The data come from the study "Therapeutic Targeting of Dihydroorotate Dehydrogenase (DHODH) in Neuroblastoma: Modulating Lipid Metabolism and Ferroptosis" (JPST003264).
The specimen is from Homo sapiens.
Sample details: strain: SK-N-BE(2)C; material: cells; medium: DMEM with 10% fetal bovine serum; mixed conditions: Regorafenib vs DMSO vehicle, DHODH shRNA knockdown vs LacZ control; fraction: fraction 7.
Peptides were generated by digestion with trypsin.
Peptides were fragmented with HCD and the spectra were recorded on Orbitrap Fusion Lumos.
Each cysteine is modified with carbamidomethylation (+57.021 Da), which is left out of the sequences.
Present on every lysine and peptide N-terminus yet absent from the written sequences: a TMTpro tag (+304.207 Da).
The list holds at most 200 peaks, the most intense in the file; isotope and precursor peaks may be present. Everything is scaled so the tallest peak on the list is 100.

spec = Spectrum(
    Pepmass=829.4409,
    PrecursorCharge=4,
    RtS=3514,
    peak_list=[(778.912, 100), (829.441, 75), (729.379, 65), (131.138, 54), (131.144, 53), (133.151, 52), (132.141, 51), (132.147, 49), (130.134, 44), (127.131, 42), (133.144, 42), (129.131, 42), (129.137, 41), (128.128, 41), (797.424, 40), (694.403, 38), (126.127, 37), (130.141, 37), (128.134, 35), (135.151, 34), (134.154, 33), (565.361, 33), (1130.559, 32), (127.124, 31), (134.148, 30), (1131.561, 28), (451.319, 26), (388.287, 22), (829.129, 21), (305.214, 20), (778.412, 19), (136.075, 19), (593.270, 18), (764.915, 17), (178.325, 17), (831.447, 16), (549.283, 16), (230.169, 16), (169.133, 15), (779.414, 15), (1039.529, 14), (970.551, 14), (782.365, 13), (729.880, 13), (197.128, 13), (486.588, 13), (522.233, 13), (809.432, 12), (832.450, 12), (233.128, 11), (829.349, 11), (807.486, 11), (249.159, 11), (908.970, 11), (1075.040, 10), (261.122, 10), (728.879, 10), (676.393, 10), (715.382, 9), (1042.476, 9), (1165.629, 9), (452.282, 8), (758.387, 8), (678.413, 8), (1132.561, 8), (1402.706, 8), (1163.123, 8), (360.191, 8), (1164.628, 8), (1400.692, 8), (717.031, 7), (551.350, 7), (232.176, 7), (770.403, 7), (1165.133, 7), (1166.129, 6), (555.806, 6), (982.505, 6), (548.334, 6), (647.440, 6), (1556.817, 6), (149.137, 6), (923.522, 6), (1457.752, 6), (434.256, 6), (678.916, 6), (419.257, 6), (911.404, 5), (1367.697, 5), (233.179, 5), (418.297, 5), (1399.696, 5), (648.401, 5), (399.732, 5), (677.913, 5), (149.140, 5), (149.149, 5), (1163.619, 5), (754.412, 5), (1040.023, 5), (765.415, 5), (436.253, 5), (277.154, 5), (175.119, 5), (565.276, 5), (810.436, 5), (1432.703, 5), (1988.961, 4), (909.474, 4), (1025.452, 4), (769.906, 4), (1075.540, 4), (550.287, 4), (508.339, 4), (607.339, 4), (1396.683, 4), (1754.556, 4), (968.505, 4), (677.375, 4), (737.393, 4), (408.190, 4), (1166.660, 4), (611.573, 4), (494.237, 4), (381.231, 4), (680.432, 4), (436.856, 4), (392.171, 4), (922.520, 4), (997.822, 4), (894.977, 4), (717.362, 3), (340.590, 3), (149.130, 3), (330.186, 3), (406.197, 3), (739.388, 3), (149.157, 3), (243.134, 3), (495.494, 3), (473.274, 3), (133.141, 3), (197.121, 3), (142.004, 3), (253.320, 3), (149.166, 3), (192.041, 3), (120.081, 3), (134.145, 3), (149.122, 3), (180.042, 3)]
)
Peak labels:
ion	m/z
imm F	120.081
tag reporter	126.127
tag reporter	127.124
tag reporter	127.131
tag reporter	128.128
tag reporter	128.134
tag reporter	129.131
tag reporter	129.137
tag reporter	130.134
tag reporter	130.141
tag reporter	131.138
tag reporter	131.144
tag reporter	132.141
tag reporter	132.147
tag reporter	133.141
tag reporter	133.144
tag reporter	133.151
tag reporter	134.145
tag reporter	134.148
tag reporter	134.154
tag reporter	135.151
imm Y	136.075
internal VP-CO	169.133
internal VP	197.128
internal PY-CO	233.128
internal LE	243.134
internal YL-CO	249.159
internal PY	261.122
internal YL	277.154
cleaved tag	305.214
internal VPY	360.191
internal YLE	406.197
internal PYF	408.190
y1	451.319
internal PVYL	473.274
internal PYFN	522.233
y2-NH3	548.334
y2	565.361
internal PYFNA	593.270
y3-H2O	676.393
y3-NH3	677.375
y3	694.403
b7^2+	729.379
b7^2+ isotope	729.880
b8-H2O^2+	769.906
b8-NH3^2+	770.403
b8^2+	778.912
b8^2+ isotope	779.414
b4	782.365
y4	807.486
parent^4+	829.441
y11^2+	831.447
b10^2+	908.970
b10^2+ isotope	909.474
b5	911.404
y5	970.551
b11^2+	982.505
b6	1025.452
b12^2+	1039.529
b12^2+ isotope	1040.023
b13^2+	1075.040
b13^2+ isotope	1075.540
y7	1166.660
b7	1457.752
b8	1556.817
Proposed sequence: CTTDENKVPYFNAPVYLENK (confidence 99%)
Monoisotopic mass: 3313.7475 Da | Error: -3.9 ppm | Share of listed intensity explained: 69% | Backbone bonds with an ion: 15 of 19 | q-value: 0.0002 | Protein match: H/ACA ribonucleoprotein complex subunit 1 (GAR1, Q9NY12) | Location: 88-107 | Organism: Homo sapiens | Observed mass: 3313.734 Da